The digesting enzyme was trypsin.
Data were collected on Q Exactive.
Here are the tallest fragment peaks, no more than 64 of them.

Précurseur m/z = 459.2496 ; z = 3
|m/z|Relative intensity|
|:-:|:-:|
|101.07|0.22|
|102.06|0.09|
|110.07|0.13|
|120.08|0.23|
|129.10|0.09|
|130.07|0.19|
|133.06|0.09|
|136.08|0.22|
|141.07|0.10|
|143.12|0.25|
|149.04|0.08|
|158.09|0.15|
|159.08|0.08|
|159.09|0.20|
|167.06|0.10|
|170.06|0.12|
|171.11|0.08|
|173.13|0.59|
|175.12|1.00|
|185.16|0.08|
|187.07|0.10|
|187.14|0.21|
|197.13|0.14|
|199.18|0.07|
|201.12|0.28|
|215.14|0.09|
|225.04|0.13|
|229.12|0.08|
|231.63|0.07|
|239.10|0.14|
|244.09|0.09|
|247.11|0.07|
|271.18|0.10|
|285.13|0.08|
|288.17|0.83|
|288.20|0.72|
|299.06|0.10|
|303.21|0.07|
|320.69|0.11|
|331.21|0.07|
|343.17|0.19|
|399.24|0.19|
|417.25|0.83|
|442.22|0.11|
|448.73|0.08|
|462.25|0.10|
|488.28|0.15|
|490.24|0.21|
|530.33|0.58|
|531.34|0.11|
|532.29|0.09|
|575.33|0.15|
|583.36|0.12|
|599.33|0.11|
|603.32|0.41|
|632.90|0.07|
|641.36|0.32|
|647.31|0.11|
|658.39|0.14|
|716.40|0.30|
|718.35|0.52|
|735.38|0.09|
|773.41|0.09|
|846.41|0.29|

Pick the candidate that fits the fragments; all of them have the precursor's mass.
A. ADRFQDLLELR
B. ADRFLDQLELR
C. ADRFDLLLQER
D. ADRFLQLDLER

Choose B, ADRFLDQLELR. Matched ions (b and y): 8 for A, 11 for B, 6 for C and 7 for D.

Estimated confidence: firm
Fragment annotation:
101.07  imm Q
102.06  imm E
120.08  imm F
158.09  y1-NH3
159.08  a2
175.12  y1
187.07  b2
201.12  int LD-CO
229.12  int LD
244.09  int DQ
271.18  y2-NH3
288.20  y2
320.69  y5-H2O++
343.17  b3
399.24  y3-H2O
417.25  y3
462.25  a4
490.24  b4
530.33  y4
532.29  int DRFL
641.36  y5-NH3
658.39  y5
718.35  b6
773.41  y6
846.41  b7